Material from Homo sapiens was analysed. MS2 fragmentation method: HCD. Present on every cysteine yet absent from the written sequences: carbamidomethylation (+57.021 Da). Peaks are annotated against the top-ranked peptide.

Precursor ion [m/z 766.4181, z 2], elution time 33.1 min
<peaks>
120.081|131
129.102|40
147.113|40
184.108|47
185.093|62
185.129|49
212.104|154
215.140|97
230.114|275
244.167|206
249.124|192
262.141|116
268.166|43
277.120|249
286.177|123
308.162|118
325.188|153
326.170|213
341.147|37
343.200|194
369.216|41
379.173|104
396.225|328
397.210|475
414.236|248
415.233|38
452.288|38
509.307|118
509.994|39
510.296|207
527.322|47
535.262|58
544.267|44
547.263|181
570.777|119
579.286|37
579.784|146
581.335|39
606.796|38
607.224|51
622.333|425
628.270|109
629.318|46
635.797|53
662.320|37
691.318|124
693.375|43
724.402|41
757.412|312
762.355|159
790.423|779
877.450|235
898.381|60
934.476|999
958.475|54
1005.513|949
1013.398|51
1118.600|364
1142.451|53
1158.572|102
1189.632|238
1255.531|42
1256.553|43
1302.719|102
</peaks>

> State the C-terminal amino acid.
Lysine, K.

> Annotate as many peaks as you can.
ion	m/z
y1-H2O	129.10
y1	147.11
SP internal	185.09
LA internal	185.13
b2-H2O	212.10
TL internal	215.14
b2	230.11
y2	244.17
TLA-H2O internal	268.17
TLA internal	286.18
b3-H2O	325.19
b3-NH3	326.17
b3	343.20
PSGH internal	379.17
b4-H2O	396.23
b4-NH3	397.21
b4	414.24
b5-H2O	509.31
b5-NH3	510.30
b5	527.32
PAPSGH internal	547.26
b6-NH3	581.34
y6	622.33
y7	693.38
b8-H2O	724.40
prec-H2O++	757.41
y8	790.42
y9	877.45
y10	934.48
y11	1005.51
y12	1118.60
y13	1189.63
y14	1302.72

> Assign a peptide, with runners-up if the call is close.
QTLALAGSPAPSGHPK
Probability: 99%

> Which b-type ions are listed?
b2, b3, b4 and b5.

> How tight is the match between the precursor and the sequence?
The error is +4.0 ppm relative to the theoretical m/z of 766.4150.

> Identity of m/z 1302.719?
m/z 1302.719, ion y14, the last 14 residues (LALAGSPAPSGHPK), charge 1+.